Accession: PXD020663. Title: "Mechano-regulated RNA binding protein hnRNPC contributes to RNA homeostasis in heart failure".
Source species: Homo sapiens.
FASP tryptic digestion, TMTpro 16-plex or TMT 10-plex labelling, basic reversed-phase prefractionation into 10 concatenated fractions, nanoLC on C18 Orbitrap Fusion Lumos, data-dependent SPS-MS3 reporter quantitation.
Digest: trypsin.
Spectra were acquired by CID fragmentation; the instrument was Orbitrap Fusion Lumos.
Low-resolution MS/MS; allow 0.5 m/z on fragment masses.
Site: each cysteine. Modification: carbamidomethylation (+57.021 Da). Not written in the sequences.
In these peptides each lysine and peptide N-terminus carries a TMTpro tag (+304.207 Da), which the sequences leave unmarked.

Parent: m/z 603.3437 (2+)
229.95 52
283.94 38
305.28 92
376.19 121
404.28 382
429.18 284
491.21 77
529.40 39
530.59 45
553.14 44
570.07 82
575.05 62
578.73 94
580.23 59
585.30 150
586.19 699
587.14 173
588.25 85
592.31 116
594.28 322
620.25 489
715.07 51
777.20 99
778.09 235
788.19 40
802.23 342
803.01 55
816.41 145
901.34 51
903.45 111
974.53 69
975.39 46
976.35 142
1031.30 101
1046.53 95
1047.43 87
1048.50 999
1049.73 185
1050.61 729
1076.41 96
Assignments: 586.19 -> y6 | 802.23 -> y8 +SE | 404.28 -> b1 +V | 491.21 -> b2 +S | 620.25 -> b3 +E | 816.41 -> b5 +PV | 903.45 -> b6 +S | 974.53 -> b7 +A | 376.19 -> a1 | 592.31 -> a3 | 594.28 -> parent-H2O++ | 587.14 -> y6 13C | 975.39 -> b7 13C
What it could be:
* VSEPVSAGR (prob. 99%)
Modifications: only the fixed ones
Molecular formula: C45[13C]7H89N13[15N]2O17
Calculated monoisotopic mass: 1204.6736 Da
Error: -0.7 ppm
Explained intensity: 43%
Backbone bonds with an ion: 6 of 8
Observed mass: 1204.673 Da
Residues the ladder does not order: P4-V5, G8-R9